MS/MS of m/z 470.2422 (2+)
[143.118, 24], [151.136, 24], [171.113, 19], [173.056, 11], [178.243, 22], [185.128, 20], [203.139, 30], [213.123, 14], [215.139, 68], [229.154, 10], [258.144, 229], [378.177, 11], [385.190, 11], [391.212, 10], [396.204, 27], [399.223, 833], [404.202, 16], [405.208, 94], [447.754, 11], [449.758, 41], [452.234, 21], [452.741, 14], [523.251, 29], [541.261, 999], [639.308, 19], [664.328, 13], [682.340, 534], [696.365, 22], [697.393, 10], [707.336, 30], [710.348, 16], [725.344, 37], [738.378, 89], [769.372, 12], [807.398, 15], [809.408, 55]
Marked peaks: 215.139 y2+, 399.223 y4+, 682.340 y7+, 769.372 y8+, 171.113 b2+, 258.144 b3+, 541.261 b6+, 725.344 b8+, 664.328 y7-H2O+, 523.251 b6-H2O+, 707.336 b8-H2O+, 143.118 a2+
ID: GLSPGEPSPV (90%)
Modified residues: none
Elemental formula: C41H66N10O15
Theoretical neutral mass: 938.4709 Da
Share of listed intensity explained: 82%
Bonds covered: 4 of 9
Stretches of unproven order: G1-L2, P4-E6, P7-S8, P9-V10

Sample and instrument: Source species: Homo sapiens. Immunopeptidome study searching for HLA class I ligands derived from upstream open reading frames (uORFs) in malignant and benign tissues to find tumor-associated antigens. This deposit holds only benign CD34-enriched hematopoietic progenitor cells from five donors, each measured in 3 to 5 technical replicate injections. Sample conditions: material: CD34-enriched hematopoietic progenitor cells from mobilized blood; clinical group: benign (no hematological malignancy); extract: HLA class I peptides (W6/32 immunoaffinity); method: nano-LC-MS/MS, Orbitrap Fusion Lumos, CID, positive. Enzyme field: none; sample not digested. Fragmentation was done with CID.